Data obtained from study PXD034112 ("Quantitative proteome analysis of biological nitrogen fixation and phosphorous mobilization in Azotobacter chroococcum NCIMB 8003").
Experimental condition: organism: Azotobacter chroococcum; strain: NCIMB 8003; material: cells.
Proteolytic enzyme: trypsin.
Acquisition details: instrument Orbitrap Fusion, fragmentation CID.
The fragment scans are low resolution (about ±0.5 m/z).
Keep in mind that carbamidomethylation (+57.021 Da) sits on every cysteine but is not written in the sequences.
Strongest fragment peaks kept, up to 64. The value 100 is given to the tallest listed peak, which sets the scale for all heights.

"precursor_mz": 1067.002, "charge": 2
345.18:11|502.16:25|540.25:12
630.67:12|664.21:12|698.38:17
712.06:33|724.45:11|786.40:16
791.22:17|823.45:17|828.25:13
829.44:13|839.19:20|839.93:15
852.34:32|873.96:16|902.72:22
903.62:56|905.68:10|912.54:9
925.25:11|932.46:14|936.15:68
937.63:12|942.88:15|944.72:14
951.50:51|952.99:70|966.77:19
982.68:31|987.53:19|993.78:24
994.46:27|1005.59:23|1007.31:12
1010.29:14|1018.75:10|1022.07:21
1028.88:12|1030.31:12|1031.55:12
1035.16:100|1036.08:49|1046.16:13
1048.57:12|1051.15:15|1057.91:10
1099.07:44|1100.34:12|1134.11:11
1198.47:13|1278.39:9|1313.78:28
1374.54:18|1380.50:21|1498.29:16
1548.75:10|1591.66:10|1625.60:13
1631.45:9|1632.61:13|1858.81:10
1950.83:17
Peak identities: y4+ at 502.16; y15++ at 828.25; b8+ at 936.15; y9+ at 951.50; a9+ at 1007.31; b9+ at 1035.16; b9+ isotope at 1036.08; precursor-H2O++ at 1057.91; b15+ at 1631.45
Peptide: YANEPFVDVM(ox)PAGSHPETR
Confidence: 85%
Modifications: oxidation on M10 | Chemical formula: C93H137N25O31S | Calculated mass: 2131.9633 Da | Matched intensity: 25% | Bond coverage: 5 of 18 | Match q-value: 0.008 | Observed mass: 2131.989 Da | Order not shown by the fragments: Y1-E4, P5-D8, P11-H15, P16-R19